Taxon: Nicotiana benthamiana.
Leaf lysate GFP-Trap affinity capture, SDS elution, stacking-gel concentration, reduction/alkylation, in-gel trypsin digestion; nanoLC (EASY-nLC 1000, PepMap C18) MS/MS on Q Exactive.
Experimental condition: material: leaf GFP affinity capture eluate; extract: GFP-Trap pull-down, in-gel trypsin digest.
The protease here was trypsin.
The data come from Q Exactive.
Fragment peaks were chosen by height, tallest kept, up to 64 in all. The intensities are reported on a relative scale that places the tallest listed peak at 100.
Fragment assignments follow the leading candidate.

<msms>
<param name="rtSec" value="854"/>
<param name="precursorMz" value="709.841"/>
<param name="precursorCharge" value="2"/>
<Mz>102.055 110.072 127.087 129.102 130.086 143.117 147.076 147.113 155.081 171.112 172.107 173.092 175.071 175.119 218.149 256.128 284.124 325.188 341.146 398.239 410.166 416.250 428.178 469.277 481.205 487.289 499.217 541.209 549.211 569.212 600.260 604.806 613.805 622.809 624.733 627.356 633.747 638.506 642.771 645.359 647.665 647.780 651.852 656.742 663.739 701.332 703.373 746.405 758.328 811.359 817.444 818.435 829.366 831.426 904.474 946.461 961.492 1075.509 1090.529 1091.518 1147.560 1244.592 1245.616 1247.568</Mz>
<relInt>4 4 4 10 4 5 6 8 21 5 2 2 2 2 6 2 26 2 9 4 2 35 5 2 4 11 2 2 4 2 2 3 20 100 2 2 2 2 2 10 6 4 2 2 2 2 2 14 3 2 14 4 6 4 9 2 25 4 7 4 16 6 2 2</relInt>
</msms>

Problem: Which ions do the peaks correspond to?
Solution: 147.113 [y1 +K], 218.149 [y2 +A], 416.250 [y4 +PT], 487.289 [y5 +A], 645.359 [y7 +SA], 746.405 [y8 +T], 817.444 [y9 +A], 904.474 [y10 +S], 961.492 [y11 +G], 1090.529 [y12 +E], 1147.560 [y13 +G], 622.809 [y14^2 +P], 175.071 [b2 +SS], 129.102 [y1-H2O], 130.086 [y1-NH3], 398.239 [y4-H2O], 469.277 [y5-H2O], 613.805 [y14-H2O^2], 147.076 [a2], 701.332 [precursor-NH3^2], 127.087 [PG-CO internal], 155.081 [PG internal], 173.092 [AT internal], 284.124 [PGE internal], 341.146 [PGEG internal], 428.178 [PGEGS internal], 499.217 [PGEGSA internal], 102.055 [immonium E]

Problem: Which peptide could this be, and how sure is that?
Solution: SSPGEGSATSAAPTAK
Probability correct: 0.99

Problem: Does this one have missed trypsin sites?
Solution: Missed cleavages: none.

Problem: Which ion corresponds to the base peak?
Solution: Assignment for m/z 622.809: y14^2, i.e. the last 14 residues (PGEGSATSAAPTAK), charge 2+.

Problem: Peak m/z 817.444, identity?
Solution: The peak at m/z 817.444 is the ion y9, which here means the last 9 residues (ATSAAPTAK), charge 1+.

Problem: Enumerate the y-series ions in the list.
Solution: y1, y2, y4, y5, y7, y8, y9, y10, y11, y12, y13 and y14.